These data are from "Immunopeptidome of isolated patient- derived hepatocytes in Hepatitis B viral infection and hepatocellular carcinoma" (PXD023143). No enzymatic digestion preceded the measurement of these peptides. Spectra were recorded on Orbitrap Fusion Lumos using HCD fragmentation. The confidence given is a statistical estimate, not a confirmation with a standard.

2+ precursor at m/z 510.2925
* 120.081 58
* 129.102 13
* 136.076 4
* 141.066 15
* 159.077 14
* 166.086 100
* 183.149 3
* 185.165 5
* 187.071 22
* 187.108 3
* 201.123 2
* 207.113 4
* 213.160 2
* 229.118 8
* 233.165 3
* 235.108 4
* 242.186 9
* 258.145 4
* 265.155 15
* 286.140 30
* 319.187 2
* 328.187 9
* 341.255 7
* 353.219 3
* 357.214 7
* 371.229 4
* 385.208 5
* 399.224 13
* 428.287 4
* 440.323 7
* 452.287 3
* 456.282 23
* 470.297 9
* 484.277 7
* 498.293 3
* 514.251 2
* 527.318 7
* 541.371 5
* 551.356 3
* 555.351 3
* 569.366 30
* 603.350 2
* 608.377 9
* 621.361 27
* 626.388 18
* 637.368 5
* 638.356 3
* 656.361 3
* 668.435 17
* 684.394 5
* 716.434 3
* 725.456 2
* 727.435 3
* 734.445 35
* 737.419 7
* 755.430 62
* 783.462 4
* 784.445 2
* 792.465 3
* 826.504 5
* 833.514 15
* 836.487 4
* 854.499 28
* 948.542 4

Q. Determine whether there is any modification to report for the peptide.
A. Modifications to report: none.

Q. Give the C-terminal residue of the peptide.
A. Phenylalanine [F].

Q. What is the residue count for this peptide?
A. Peptide length = 9 residues.

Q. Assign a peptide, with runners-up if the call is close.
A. ADVLKVEVF - confident, 99%

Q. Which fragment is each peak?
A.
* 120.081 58 F immonium
* 129.102 13 ?
* 136.076 4 ?
* 141.066 15 ?
* 159.077 14 a2
* 166.086 100 y1
* 183.149 3 ?
* 185.165 5 int. VL-CO
* 187.071 22 b2
* 187.108 3 ?
* 201.123 2 int. VE-CO
* 207.113 4 ?
* 213.160 2 int. VL
* 229.118 8 int. VE
* 233.165 3 ?
* 235.108 4 ?
* 242.186 9 int. LK
* 258.145 4 a3
* 265.155 15 y2
* 286.140 30 b3
* 319.187 2 ?
* 328.187 9 int. DVL
* 341.255 7 int. VLK
* 353.219 3 ?
* 357.214 7 int. KVE
* 371.229 4 a4
* 385.208 5 ?
* 399.224 13 b4
* 428.287 4 ?
* 440.323 7 int. VLKV
* 452.287 3 ?
* 456.282 23 int. DVLK
* 470.297 9 int. LKVE
* 484.277 7 ?
* 498.293 3 ?
* 514.251 2 ?
* 527.318 7 b5
* 541.371 5 ?
* 551.356 3 ?
* 555.351 3 ?
* 569.366 30 ?
* 603.350 2 y5-H2O
* 608.377 9 b6-H2O
* 621.361 27 y5
* 626.388 18 b6
* 637.368 5 ?
* 638.356 3 ?
* 656.361 3 ?
* 668.435 17 ?
* 684.394 5 ?
* 716.434 3 y6-H2O
* 725.456 2 ?
* 727.435 3 a7
* 734.445 35 y6
* 737.419 7 b7-H2O
* 755.430 62 b7
* 783.462 4 ?
* 784.445 2 ?
* 792.465 3 ?
* 826.504 5 a8
* 833.514 15 y7
* 836.487 4 b8-H2O
* 854.499 28 b8
* 948.542 4 y8

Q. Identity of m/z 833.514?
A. That's y7 at m/z 833.514, in other words the last 7 residues (VLKVEVF), charge 1+.

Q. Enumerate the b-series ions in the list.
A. b2, b3, b4, b5, b6, b7 and b8.